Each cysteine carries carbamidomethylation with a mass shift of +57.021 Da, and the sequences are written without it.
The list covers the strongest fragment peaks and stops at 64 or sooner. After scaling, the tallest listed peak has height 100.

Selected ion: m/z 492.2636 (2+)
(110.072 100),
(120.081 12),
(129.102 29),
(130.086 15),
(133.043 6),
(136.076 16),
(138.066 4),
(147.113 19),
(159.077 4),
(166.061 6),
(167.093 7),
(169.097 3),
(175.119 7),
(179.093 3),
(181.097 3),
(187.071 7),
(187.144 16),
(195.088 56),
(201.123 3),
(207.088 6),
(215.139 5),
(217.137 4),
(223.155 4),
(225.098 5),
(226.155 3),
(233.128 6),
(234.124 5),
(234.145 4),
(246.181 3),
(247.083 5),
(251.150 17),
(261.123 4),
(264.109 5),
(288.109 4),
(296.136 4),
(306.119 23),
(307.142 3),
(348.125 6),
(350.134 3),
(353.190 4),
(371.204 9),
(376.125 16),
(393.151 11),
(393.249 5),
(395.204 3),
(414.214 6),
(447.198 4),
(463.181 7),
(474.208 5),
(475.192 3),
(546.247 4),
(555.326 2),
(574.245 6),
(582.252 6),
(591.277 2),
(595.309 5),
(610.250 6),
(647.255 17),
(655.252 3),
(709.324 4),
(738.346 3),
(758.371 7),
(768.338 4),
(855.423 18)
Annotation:
120.081,Imm-F
129.102,y1-H2O
130.086,y1-NH3
136.076,Imm-Y
147.113,y1
226.155,b2
246.181,y2
350.134,internal SN[Deamidated]F
371.204,b3-H2O
393.249,y3
463.181,internal PYSN[Deamidated]
574.245,b5-NH3
591.277,b5
595.309,y5
610.250,internal PYSN[Deamidated]F
738.346,b6
758.371,y6
855.423,y7
Top candidate: KPYSN[Deamidated]FVK (prob. 0.98)
Calculated monoisotopic mass: 982.5124 Da | Mass error: +0.3 ppm | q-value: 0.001 | Observed mass: 982.513 Da | Order taken from the database: S4-N5

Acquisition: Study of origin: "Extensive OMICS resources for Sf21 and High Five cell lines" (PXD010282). The study's record names Spodoptera frugiperda and Trichoplusia ni. Sample details: strain: Sf21; material: cells; extract: tryptic peptides, high pH reversed-phase prefractionated; method: MaxQuant Andromeda peak list, HCD FTMS. Cleaved with trypsin. Note that fragments of known charge are reported as if singly charged.